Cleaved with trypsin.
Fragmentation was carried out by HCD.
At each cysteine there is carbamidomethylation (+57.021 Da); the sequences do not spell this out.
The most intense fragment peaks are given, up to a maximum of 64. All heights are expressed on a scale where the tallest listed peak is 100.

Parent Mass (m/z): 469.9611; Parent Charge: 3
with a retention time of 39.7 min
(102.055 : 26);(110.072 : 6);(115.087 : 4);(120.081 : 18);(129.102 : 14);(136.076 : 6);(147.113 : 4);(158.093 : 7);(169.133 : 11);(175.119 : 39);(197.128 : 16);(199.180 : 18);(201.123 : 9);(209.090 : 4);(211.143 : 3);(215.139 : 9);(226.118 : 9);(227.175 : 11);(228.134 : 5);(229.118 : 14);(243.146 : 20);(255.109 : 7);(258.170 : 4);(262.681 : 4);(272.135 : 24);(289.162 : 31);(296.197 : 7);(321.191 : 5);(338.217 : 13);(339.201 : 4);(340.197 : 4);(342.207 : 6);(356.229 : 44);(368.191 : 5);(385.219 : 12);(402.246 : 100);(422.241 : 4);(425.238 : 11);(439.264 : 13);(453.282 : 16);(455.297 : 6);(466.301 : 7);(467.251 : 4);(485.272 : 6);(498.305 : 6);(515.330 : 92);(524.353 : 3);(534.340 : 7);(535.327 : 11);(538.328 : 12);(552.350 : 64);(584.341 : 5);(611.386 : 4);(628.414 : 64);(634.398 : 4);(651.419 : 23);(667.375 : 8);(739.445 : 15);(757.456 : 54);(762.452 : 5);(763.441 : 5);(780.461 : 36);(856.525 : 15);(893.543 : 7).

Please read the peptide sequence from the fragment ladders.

Since the precursor at m/z 469.9611 has charge 3+, its neutral mass is 1406.861 Da.

y ions in order from the C-terminus, measured from water plus a proton (19.018):
y1 175.119: +156.101 = R
y2 289.162: +114.043 = N
y3 402.246: +113.084 = L/I
y4 515.330: +113.084 = L/I
y5 628.414: +113.084 = L/I
y6 757.456: +129.042 = E
y7 856.525: +99.069 = V
Going from the last y ion to the whole peptide (MH+): 551.34 = a gap, left open

For the b series, read from the N-terminus and start from a proton (1.007):
b2 243.146: +242.139 = a mass that would fit E + L/I, or K + N
b3 356.229: +113.083 = L/I
b4 453.282: +97.053 = P
b5 552.350: +99.068 = V
b6 651.419: +99.069 = V
b7 780.461: +129.042 = E
b8 893.543: +113.082 = L/I

Putting the steps together: {242.139}LPVVELLLNR. This is not a full sequence. L = Leu or Ile.

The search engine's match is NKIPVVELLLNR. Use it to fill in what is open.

242.139: NK, 242.138 by calculation
The whole peptide comes to 1406.861 Da, against 1406.861 measured.

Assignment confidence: 99%
Annotation:
mz,ion
175.12,y1
289.16,y2
402.25,y3
515.33,y4
258.17,y4++
628.41,y5
757.46,y6
856.53,y7
243.15,b2
356.23,b3
453.28,b4
552.35,b5
651.42,b6
780.46,b7
893.54,b8
158.09,y1-NH3
272.14,y2-NH3
385.22,y3-NH3
498.31,y4-NH3
611.39,y5-NH3
739.45,y6-H2O
226.12,b2-NH3
338.22,b3-H2O
339.20,b3-NH3
534.34,b5-H2O
535.33,b5-NH3
634.40,b6-NH3
762.45,b7-H2O
763.44,b7-NH3
524.35,a5
169.13,internal PV-CO
197.13,internal PV
199.18,internal LL-CO
201.12,internal VE-CO
211.14,internal IP
227.18,internal LL
228.13,internal LN
229.12,internal VE
296.20,internal PVV
425.24,internal PVVE
102.06,imm E